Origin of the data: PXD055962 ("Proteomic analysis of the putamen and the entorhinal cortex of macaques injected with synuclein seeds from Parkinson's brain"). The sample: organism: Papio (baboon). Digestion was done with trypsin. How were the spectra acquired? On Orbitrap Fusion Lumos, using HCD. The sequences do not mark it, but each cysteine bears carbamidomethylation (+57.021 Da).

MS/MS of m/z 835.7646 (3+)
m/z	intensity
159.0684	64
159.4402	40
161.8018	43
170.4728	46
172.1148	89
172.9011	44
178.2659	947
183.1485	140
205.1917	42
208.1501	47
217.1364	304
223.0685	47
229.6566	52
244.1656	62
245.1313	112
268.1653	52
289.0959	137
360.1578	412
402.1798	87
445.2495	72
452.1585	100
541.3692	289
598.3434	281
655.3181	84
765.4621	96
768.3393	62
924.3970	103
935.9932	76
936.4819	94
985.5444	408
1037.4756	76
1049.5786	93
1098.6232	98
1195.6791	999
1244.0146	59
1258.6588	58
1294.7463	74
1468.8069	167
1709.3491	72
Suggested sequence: MLDLYCQISSVPIGYSHPALLK
P(correct): 0.90
PTMs: only the fixed ones
Formula: C114H181N27O32S2
Protein: 4-aminobutyrate aminotransferase, mitochondrial (ABAT, A0A2I3N2G8)
Residues: 93-114
Order not shown by the fragments: M1-L2, L4-Q7, G14-Y15, S16-H17, P18-K22
Matched peaks: 217.1364 (a2); 245.1313 (b2); 268.1653 (PIG internal); 289.0959 (CQ internal); 360.1578 (b3); 402.1798 (CQI internal); 452.1585 (YCQ internal); 541.3692 (y5); 598.3434 (y11 2+); 655.3181 (PIGYSH internal); 765.4621 (y7); 924.3970 (b7); 985.5444 (y9); 1037.4756 (b8); 1098.6232 (y10); 1195.6791 (y11); 1294.7463 (y12); 1468.8069 (y14)